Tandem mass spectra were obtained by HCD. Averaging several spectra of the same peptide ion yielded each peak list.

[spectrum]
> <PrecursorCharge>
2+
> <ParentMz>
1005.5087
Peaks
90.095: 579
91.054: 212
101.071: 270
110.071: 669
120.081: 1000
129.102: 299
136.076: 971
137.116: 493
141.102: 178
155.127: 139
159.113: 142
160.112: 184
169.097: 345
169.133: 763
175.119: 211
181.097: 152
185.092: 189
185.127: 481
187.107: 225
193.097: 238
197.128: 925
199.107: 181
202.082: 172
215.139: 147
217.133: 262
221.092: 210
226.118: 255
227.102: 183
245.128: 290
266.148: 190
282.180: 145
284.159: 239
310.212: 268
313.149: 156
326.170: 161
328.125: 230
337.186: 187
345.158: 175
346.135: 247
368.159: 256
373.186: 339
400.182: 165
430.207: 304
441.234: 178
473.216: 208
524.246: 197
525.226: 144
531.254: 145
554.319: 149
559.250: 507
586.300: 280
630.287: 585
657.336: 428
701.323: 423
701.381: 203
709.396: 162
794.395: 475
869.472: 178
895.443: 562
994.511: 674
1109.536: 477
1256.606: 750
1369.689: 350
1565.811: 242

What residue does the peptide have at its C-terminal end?
R (arginine).

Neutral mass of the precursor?
Applying (m/z − 1.00728) × 2 yields 2009.003 Da.

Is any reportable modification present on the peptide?
Yep: carbamidomethylation on C17 and a heavy SILAC label on R18.

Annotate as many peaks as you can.
- y1 +R[+10.0083], 185.127
- y2 +C[+57.0215], 345.158
- y3 +Q, 473.216
- y4 +L, 586.300
- y5 +A, 657.336
- y6 +H, 794.395
- y7 +T, 895.443
- y8 +V, 994.511
- y9 +D, 1109.536
- y10 +F, 1256.606
- y11 +I, 1369.689
- y13 +PV, 1565.811
- b2 +VS, 187.107
- b2-H2O, 169.097
- b3-H2O, 226.118
- b6-H2O, 524.246
- b6-NH3, 525.226
- a2, 159.113
- internal-PV-CO, 169.133
- internal-SP, 185.092
- internal-PV, 197.128
- internal-NS, 202.082
- internal-SPV-H2O, 266.148
- internal-SPV, 284.159
- internal-PVI, 310.212
- internal-SGNS, 346.135
- imm Q, 101.071
- imm H, 110.071
- imm F, 120.081

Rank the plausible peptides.
VSGNSPVIFDVTHALQC[+57.0215]R[+10.0083] (99%)

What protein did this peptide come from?
2-dehydro-3-deoxyphosphooctonate aldolase (kdsA, P0A715), residues 190 to 207.

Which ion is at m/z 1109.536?
The peak at m/z 1109.536 is assigned to y9, which represents the last 9 residues (DVTHALQCR), charge 1+.